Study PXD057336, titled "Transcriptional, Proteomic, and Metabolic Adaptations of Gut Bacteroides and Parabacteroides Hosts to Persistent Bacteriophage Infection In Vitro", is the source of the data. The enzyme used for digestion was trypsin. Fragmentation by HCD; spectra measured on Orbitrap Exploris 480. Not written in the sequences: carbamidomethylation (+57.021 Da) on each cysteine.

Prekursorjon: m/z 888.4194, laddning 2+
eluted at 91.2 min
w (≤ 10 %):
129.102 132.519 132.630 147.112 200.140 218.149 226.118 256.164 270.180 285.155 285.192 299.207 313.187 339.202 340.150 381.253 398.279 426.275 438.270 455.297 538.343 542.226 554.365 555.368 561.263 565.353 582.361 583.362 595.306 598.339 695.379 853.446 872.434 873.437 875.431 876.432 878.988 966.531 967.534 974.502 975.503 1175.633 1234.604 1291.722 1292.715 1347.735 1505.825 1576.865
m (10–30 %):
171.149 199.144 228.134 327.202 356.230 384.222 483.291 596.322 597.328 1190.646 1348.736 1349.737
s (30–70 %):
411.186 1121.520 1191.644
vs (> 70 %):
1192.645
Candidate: [-17.0265]-QDIAMLPAGNDYSQAAK
Assignment confidence: 90%
Modified residues: cyclisation to pyroglutamate on the N-terminus | Precursor error: +2.6 ppm | Backbone bonds with an ion: 6 of 16 | Measured neutral mass: 1774.824 Da | Order not shown by the fragments: Q1-I3, P7-A15
Identified fragments:
  1121.520 y11
  411.186 b4
  542.226 b5
  200.140 y2-H2O
  129.102 y1-H2O
  340.150 b3
  561.263 y11²⁺
  1234.604 y12
  218.149 y2
  147.112 y1